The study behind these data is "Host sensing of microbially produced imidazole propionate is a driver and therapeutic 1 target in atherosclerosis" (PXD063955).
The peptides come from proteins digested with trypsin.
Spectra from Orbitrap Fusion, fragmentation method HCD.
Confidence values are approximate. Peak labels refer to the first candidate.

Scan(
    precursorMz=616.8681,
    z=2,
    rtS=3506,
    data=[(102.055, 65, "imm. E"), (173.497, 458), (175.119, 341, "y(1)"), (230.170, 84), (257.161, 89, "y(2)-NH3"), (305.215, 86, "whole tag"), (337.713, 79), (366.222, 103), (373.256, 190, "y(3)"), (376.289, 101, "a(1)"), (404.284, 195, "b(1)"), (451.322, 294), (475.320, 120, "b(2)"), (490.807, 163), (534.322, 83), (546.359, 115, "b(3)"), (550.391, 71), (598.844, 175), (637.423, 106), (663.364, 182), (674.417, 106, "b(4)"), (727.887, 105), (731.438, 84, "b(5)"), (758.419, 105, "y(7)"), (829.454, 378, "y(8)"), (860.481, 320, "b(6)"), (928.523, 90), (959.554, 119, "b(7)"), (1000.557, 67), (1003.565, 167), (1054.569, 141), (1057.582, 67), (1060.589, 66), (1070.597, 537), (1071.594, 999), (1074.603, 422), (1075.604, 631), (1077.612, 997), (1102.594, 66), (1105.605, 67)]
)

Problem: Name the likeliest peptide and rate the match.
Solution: {"[+304.2071]-VAAQGEVVR": "secure"}

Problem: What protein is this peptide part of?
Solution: Bifunctional glutamate/proline--tRNA ligase (Eprs1, Q8CGC7), residues 830 to 838.